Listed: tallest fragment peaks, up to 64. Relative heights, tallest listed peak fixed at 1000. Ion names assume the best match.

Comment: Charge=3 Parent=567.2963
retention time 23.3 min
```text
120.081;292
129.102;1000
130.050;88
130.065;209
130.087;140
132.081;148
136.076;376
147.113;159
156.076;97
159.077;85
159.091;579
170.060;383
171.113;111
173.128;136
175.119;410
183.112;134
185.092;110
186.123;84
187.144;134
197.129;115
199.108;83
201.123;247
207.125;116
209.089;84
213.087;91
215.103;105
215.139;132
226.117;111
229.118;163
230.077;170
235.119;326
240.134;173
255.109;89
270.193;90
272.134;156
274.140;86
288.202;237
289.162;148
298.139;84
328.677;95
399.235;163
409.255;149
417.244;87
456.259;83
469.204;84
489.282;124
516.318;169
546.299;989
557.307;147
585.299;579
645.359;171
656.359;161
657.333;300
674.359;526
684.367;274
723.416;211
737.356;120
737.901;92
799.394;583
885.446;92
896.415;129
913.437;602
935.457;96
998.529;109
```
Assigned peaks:
* 546.299 = y5
* 913.437 = b8
* 799.394 = b7
* 585.299 = b5
* 674.359 = y6
* 175.119 = y1
* 657.333 = y6-17
* 684.367 = b6
* 399.235 = b3
* 272.134 = y2-17
* 289.162 = y2
* 557.307 = a5
* 896.415 = b8-17
* 489.282 = y4
* 328.677 = y6-18^2+
* 885.446 = a8
* 270.193 = b2
* 456.259 = b4
Hits:
#1 RLEGEVDNLQGSINR (99%)
Chemical formula: C69H118N24O26
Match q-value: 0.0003
Source protein: Septin (AA0117_g2963, A0A177DUL3)
Residues: 362-376
Observed mass: 1698.867 Da

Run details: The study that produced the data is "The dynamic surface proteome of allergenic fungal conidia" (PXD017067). Recorded for this sample: organism: Alternaria alternata; material: resting conidia. Protein digestion was performed with trypsin. Tandem mass spectra were obtained on Q Exactive.